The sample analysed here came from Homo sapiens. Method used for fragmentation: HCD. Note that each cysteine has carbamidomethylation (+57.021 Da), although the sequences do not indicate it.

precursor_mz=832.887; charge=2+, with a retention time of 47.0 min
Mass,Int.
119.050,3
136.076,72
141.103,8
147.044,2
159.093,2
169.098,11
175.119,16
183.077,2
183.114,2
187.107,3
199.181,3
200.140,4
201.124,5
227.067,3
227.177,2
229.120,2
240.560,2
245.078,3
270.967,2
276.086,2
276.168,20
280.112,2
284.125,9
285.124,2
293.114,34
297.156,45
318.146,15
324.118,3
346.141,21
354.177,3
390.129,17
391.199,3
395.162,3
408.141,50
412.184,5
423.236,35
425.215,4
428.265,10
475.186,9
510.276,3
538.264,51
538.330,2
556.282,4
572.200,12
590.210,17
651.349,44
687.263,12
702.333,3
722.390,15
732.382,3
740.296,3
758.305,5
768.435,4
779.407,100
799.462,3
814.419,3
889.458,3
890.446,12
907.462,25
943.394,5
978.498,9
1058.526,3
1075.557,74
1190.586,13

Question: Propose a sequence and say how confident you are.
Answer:
* [-17.0265]-QAYEDPAQGALDFTR (90%)

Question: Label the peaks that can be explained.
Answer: 136.076 = imm Y, 141.103 = int PA-CO, 169.098 = int PA, 175.119 = y1, 183.077 = b2, 201.124 = int LD-CO, 227.067 = int ED-H2O, 229.120 = int LD, 245.078 = int ED, 276.168 = y2, 284.125 = int DPA, 293.114 = int YE, 297.156 = int PAQ, 318.146 = a3, 346.141 = b3, 354.177 = int PAQG, 390.129 = int YED-H2O, 408.141 = int YED, 412.184 = int DPAQ, 423.236 = y3, 425.215 = int PAQGA, 475.186 = b4, 538.264 = y4, 572.200 = b5-H2O, 590.210 = b5, 651.349 = y5, 687.263 = b6, 722.390 = y6, 740.296 = b7-H2O, 758.305 = b7, 779.407 = y7, 889.458 = y8-H2O, 890.446 = y8-NH3, 907.462 = y8, 978.498 = y9, 1058.526 = y10-NH3, 1075.557 = y10, 1190.586 = y11

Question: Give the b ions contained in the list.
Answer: b2, b3, b4, b5, b6 and b7.

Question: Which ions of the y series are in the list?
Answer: y1, y2, y3, y4, y5, y6, y7, y8, y9, y10 and y11.